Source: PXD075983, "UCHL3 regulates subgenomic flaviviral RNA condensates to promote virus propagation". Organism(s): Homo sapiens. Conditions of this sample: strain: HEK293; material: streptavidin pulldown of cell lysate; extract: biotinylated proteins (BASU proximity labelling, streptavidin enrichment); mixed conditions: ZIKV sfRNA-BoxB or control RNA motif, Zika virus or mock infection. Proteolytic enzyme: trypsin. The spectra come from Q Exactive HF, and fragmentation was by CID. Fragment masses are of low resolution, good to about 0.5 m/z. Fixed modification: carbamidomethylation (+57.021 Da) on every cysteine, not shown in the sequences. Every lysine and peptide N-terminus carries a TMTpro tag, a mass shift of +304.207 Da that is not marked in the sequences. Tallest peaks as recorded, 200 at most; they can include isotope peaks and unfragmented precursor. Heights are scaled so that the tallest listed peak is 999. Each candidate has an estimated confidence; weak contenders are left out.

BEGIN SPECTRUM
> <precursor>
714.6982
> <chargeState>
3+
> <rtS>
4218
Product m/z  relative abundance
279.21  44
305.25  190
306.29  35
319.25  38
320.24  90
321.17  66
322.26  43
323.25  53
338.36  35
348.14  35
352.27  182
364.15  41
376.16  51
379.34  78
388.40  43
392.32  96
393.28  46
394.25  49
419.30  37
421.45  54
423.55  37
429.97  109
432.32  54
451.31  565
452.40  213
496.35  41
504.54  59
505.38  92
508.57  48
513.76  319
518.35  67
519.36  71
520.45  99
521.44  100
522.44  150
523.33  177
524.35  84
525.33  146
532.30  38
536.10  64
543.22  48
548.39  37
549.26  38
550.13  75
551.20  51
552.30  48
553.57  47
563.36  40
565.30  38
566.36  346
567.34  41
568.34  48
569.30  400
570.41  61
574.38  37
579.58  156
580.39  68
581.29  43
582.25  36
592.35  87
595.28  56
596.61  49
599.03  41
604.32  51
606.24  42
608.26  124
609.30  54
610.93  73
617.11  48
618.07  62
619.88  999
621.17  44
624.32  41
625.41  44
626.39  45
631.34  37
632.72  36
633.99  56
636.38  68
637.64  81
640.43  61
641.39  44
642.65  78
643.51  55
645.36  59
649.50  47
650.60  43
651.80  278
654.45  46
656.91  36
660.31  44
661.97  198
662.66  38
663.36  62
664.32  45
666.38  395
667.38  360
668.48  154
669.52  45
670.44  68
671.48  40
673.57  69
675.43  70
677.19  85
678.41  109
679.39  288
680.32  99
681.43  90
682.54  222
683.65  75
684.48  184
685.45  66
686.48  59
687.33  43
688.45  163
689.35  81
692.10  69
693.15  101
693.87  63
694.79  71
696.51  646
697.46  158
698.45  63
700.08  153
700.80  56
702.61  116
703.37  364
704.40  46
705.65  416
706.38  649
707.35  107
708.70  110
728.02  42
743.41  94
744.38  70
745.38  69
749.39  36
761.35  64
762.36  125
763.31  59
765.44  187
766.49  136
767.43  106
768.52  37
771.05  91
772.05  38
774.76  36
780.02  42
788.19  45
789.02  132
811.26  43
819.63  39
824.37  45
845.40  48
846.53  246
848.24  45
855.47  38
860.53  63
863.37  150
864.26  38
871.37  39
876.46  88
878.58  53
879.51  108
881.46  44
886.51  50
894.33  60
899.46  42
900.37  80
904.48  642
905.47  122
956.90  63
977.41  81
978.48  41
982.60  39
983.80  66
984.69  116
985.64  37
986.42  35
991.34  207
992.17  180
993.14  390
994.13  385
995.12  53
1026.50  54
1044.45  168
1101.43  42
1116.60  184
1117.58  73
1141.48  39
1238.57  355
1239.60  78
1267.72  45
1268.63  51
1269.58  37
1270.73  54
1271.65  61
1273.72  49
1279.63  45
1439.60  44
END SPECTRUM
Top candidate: SLSNPTPDYCHDK, 0.99
Modifications: only the fixed ones
Molecular formula: C80[13C]14H146N20[15N]4O30S
Error: +0.9 ppm
Cleavages seen: 11 of 12
Source protein: Outer kinetochore KNL1 complex subunit KNL1 (KNL1, Q8NG31)
Protein positions: 765-777
Fragment annotation: y_3²⁺ 352.27, b_1 392.32, y_1 451.31, y_1 M+1 452.40, b_2 505.38, y_5²⁺ 513.76, y_2 566.36, y_2 M+1 567.34, b_3 592.35, y_7²⁺ 619.88, a_4 678.41, b_4-H2O 688.45, y_3 703.37, y_3 M+1 704.40, b_4 706.38, b_4 M+1 707.35, prec-H2O³⁺ 708.70, b_11²⁺ 789.02, b_12²⁺ 846.53, y_4 863.37, y_4 M+1 864.26, b_6 904.48, b_6 M+1 905.47, y_5 1026.50, b_8 1116.60, b_8 M+1 1117.58, y_6 1141.48, y_7 1238.57, y_7 M+1 1239.60, b_9 1279.63, b_10 1439.60